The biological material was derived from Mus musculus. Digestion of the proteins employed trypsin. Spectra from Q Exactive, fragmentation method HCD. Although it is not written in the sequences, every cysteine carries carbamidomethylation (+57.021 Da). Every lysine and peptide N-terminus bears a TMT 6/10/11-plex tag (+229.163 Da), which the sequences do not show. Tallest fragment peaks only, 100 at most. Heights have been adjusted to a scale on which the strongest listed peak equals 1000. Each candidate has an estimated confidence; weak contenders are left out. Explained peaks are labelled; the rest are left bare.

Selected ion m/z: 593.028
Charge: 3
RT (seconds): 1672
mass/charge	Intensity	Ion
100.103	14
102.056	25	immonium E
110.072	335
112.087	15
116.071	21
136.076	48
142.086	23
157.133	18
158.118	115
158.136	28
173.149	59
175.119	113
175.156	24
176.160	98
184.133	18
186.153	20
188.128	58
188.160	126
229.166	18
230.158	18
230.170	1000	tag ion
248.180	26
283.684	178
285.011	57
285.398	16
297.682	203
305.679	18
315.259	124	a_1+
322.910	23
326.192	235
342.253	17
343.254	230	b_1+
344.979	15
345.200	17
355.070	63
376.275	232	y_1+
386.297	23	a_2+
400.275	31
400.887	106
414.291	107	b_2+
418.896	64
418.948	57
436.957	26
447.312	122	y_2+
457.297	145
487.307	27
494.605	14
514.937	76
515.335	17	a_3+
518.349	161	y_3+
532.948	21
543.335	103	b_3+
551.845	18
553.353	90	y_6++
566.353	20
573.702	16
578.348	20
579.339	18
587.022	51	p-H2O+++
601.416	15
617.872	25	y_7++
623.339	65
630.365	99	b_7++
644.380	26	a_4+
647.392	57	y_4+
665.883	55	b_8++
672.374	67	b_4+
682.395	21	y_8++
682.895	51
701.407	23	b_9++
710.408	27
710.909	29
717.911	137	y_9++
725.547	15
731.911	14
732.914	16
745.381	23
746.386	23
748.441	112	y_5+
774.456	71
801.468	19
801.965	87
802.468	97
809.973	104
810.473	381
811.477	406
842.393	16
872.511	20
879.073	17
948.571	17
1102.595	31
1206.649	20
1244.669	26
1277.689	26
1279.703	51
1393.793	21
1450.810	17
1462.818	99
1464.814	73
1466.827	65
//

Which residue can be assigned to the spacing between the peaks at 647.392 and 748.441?
A difference of 101.049 is observed; it matches threonine (T), residue mass 101.048.

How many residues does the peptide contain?
A total of 10 residues.

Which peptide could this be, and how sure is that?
{"LAEEKTEAAK": "99%"}

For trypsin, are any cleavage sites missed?
n = 1; after K5.

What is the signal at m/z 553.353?
m/z 553.353 is identified as y_6++, representing the last 6 residues (KTEAAK), charge 2+.